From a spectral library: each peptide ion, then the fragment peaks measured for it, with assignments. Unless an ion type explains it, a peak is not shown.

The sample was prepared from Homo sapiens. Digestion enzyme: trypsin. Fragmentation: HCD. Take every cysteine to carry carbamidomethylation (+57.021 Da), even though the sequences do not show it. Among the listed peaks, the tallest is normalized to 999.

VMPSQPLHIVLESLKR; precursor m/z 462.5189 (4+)
101.071; 130 = imm. Q
102.055; 25 = imm. E
104.053; 184 = imm. M
110.071; 464 = imm. H
157.097; 186 = internal PS-CO
173.128; 28 = internal SL-CO
175.119; 234 = y1
185.091; 94 = internal PS
185.164; 94 = internal IV-CO
201.122; 26 = internal SL
203.121; 999 = a2
213.159; 41 = internal IV
216.097; 122 = internal SQ
223.154; 38 = internal LH-CO
231.115; 209 = b2
251.149; 82 = internal LH
252.168; 38 = y4^2+
295.139; 161 = internal PSQ-H2O
303.214; 42 = y2
313.148; 145 = internal PSQ
348.201; 98 = internal PLH
365.558; 34 = y9^3+
373.225; 29 = y6^2+
404.991; 207 = y14^4+
405.241; 264 = y14^4+ M+1
416.297; 46 = y3
422.761; 48 = y7^2+
435.603; 33 = y11^3+
479.304; 48 = y8^2+
503.330; 218 = y4
523.286; 153 = internal PSQPL
539.650; 268 = y14^3+
547.839; 217 = y9^2+
560.351; 30 = internal PLHIV
604.382; 37 = y10^2+
632.368; 296 = y5
652.904; 462 = y11^2+
660.345; 185 = internal PSQPLH
707.925; 75 = y12-H2O^2+
708.423; 204 = y12-NH3^2+
745.451; 438 = y6
760.450; 259 = y13^2+
844.523; 583 = y7
957.601; 283 = y8
1094.657; 39 = y9
1304.788; 30 = y11
Reliability: almost certain